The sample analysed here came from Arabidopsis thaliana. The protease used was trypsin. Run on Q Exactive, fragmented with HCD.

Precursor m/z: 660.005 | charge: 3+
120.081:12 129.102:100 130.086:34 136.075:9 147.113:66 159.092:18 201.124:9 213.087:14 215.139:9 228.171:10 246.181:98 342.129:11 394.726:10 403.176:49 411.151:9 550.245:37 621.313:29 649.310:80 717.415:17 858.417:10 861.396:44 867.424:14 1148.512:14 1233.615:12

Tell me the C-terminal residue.
Lysine, K.

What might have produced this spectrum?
{"RMDFVPDESAIKIDDVK": "99%"}

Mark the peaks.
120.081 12 imm. F
129.102 100 y1-H2O
130.086 34 y1-NH3
136.075 9 ?
147.113 66 y1
159.092 18 ?
201.124 9 ?
213.087 14 int PD
215.139 9 ?
228.171 10 y2-H2O
246.181 98 y2
342.129 11 int PDE
394.726 10 ?
403.176 49 b3
411.151 9 ?
550.245 37 b4
621.313 29 ?
649.310 80 b5
717.415 17 y6
858.417 10 ?
861.396 44 b7
867.424 14 ?
1148.512 14 b10
1233.615 12 ?